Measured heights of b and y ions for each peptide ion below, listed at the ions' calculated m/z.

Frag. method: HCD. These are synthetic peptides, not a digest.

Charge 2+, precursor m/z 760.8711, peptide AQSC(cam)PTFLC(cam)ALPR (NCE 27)
• 175.119 20 [y1]
• 200.103 400 [b2]
• 272.172 210 [y2]
• 287.135 120 [b3]
• 385.256 60 [y3]
• 447.166 90 [b4]
• 456.293 60 [y4]
• 537.792 230 [y9 2+]
• 616.324 150 [y5]
• 617.807 150 [y10 2+]
• 661.323 30 [y11 2+]
• 725.352 10 [y12 2+]
• 729.408 150 [y6]
• 792.334 20 [b7]
• 876.476 90 [y7]
• 905.419 10 [b8]
• 977.524 60 [y8]
• 1074.576 1000 [y9]
• 1234.607 110 [y10]
• 1321.639 370 [y11]

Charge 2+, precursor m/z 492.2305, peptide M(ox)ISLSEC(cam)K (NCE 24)
• 147.113 70 [y1]
• 261.127 290 [b2]
• 307.143 110 [y2]
• 348.159 90 [b3]
• 436.186 50 [y3]
• 523.218 200 [y4]
• 636.302 160 [y5]
• 723.334 1000 [y6]
• 836.418 60 [y7]

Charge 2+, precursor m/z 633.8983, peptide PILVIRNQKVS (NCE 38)
• 205.118 50 [y2]
• 211.144 1000 [b2]
• 324.228 470 [b3]
• 333.213 50 [y3]
• 423.297 110 [b4]
• 467.795 30 [b8 2+]
• 528.830 30 [y9 2+]
• 531.843 60 [b9 2+]
• 536.381 10 [b5]
• 575.315 20 [y5]
• 581.377 250 [b10 2+]
• 692.482 30 [b6]
• 731.416 110 [y6]
• 806.525 30 [b7]
• 844.500 300 [y7]
• 934.583 120 [b8]
• 943.568 400 [y8]
• 1056.652 840 [y9]
• 1062.678 100 [b9]
• 1169.736 170 [y10]

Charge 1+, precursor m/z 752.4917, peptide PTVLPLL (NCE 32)
• 199.108 220 [b2]
• 245.186 80 [y2]
• 298.176 1000 [b3]
• 342.239 670 [y3]
• 411.260 360 [b4]
• 455.323 160 [y4]
• 508.313 120 [b5]
• 621.397 50 [b6]

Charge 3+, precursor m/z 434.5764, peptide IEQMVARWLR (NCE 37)
• 175.119 720 [y1]
• 243.134 110 [b2]
• 288.203 90 [y2]
• 315.695 20 [y4 2+]
• 351.214 110 [y5 2+]
• 371.193 10 [b3]
• 400.748 140 [y6 2+]
• 466.268 280 [y7 2+]
• 474.282 210 [y3]
• 530.298 820 [y8 2+]
• 594.819 1000 [y9 2+]
• 701.421 40 [y5]
• 800.489 30 [y6]
• 931.529 30 [y7]
• 1014.519 50 [b8]

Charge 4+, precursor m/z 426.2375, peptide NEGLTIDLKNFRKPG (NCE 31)
• 173.092 180 [y2]
• 244.093 110 [b2]
• 301.114 50 [b3]
• 301.187 40 [y3]
• 320.531 750 [y8 3+]
• 358.873 50 [y9 3+]
• 359.703 100 [y6 2+]
• 396.568 190 [y10 3+]
• 423.751 430 [y7 2+]
• 430.251 290 [y11 3+]
• 457.288 30 [y4]
• 467.945 40 [y12 3+]
• 480.293 480 [y8 2+]
• 537.806 1000 [y9 2+]
• 594.348 350 [y10 2+]
• 604.357 60 [y5]
• 644.872 460 [y11 2+]
• 701.378 30 [b12 2+]
• 718.399 250 [y6]
• 846.494 90 [y7]
• 1074.605 20 [y9]

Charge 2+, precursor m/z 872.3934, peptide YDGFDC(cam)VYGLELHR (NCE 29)
• 175.119 370 [y1]
• 279.098 270 [b2]
• 312.178 260 [y2]
• 336.119 390 [b3]
• 425.262 290 [y3]
• 483.187 60 [b4]
• 554.305 290 [y4]
• 573.790 60 [y9 2+]
• 598.214 160 [b5]
• 631.303 20 [y10 2+]
• 667.389 120 [y5]
• 704.838 30 [y11 2+]
• 724.410 820 [y6]
• 733.348 60 [y12 2+]
• 758.245 20 [b6]
• 857.313 30 [b7]
• 887.473 1000 [y7]
• 986.542 290 [y8]
• 1146.572 240 [y9]
• 1261.599 230 [y10]
• 1465.689 30 [y12]

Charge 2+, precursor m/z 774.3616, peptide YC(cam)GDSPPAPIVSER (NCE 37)
• 175.119 230 [y1]
• 304.162 50 [y2]
• 324.101 290 [b2]
• 381.123 50 [b3]
• 386.222 10 [y7 2+]
• 391.194 200 [y3]
• 434.748 60 [y8 2+]
• 483.274 390 [y9 2+]
• 490.262 150 [y4]
• 496.150 50 [b4]
• 583.182 20 [b5]
• 603.346 40 [y5]
• 700.399 590 [y6]
• 771.436 160 [y7]
• 848.324 10 [b8]
• 868.489 780 [y8]
• 965.541 1000 [y9]
• 1052.573 490 [y10]
• 1167.600 60 [y11]
• 1224.622 330 [y12]
• 1384.653 10 [y13]